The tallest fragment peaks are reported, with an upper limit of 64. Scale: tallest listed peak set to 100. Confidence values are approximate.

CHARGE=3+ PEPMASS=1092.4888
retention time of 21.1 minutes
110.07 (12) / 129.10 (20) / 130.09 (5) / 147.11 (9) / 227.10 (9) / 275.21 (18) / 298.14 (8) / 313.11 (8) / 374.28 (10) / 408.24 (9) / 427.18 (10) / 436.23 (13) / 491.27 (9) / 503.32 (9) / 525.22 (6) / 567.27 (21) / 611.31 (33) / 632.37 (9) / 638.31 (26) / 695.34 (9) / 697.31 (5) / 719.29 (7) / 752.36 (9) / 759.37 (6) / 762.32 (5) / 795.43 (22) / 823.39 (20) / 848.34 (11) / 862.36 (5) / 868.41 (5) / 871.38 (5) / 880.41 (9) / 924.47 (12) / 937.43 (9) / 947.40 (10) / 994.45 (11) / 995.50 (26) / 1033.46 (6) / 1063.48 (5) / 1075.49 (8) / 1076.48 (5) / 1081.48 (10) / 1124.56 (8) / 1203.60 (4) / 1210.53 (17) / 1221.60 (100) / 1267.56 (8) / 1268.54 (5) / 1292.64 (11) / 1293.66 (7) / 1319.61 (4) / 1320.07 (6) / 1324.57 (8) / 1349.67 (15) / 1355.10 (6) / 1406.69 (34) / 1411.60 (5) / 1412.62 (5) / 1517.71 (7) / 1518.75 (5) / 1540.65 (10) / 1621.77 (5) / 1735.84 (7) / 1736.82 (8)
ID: IGQHMAGGAGGASEGGSDGGSQGGAPEAEYEEVKK (prob. 0.99)
Mass error: +0.4 ppm
Matched intensity: 77%
Backbone bonds with an ion: 24 of 34
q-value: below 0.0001
Neutral mass: 3274.445 Da
Order not fixed by the main ion series: I1-H4, A12-D18
Peak identities: H immonium at 110.07 | y1-H2O at 129.10 | y1-NH3 at 130.09 | y1 at 147.11 | int PE at 227.10 | y2 at 275.21 | int APE at 298.14 | y3 at 374.28 | a4 at 408.24 | int PEAE at 427.18 | b4 at 436.23 | y4 at 503.32 | b5 at 567.27 | y10(2+) at 611.31 | y5 at 632.37 | b6 at 638.31 | b7 at 695.34 | int PEAEYE at 719.29 | b8 at 752.36 | b18-NH3(2+) at 762.32 | y6 at 795.43 | b9 at 823.39 | b21-H2O(2+) at 862.36 | y17(2+) at 868.41 | b21(2+) at 871.38 | b10 at 880.41 | y7 at 924.47 | b11 at 937.43 | y8 at 995.50 | y9 at 1124.56 | y10-H2O at 1203.60 | y10 at 1221.60 | y11 at 1292.64 | y12 at 1349.67 | y30(2+) at 1355.10 | y13 at 1406.69 | y31-H2O(2+) at 1411.60 | y14-NH3 at 1517.71 | b18 at 1540.65 | y15 at 1621.77 | y17 at 1735.84

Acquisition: The protease here was trypsin. Fragmentation | HCD.